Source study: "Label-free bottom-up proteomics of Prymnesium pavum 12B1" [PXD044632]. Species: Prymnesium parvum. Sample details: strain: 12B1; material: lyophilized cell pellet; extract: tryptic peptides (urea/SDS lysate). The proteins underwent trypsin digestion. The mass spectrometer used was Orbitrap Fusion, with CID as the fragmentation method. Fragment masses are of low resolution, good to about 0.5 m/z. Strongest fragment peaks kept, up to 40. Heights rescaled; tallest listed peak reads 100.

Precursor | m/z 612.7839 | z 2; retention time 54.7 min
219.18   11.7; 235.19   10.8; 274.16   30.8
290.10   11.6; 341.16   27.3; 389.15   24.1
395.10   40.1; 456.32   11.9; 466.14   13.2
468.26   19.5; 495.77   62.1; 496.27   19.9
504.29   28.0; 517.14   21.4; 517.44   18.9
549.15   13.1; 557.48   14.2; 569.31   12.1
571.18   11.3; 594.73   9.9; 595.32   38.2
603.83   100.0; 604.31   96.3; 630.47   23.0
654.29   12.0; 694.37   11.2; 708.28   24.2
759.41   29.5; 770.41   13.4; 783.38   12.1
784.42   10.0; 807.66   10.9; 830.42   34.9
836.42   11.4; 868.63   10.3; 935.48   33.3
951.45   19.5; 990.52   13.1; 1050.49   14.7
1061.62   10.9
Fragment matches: y2 at 274.16 | y3 at 389.15 | y4 at 517.14 | y5 at 630.47 | y6 at 759.41 | y7 at 830.42 | y8 at 990.52 | y8^2 at 495.77 | y9 at 1061.62 | b2 at 235.19 | b3 at 395.10 | b4 at 466.14 | b5 at 595.32 | b6 at 708.28 | b7 at 836.42 | b8 at 951.45 | b9 at 1050.49 | precursor-H2O^2 at 603.83
Ranking:
* YAC[Carbamidomethyl]AELQDVR 0.99
Theoretical neutral mass: 1223.5605 Da | Intensity explained: 55% | Bond coverage: 9 of 9 | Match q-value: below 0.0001 | Protein match: Myosin motor domain-containing protein (AB1Y20_003988, A0AB34J8H1) | Location: 1983-1992 | Observed mass: 1223.553 Da | Stretches of unproven order: none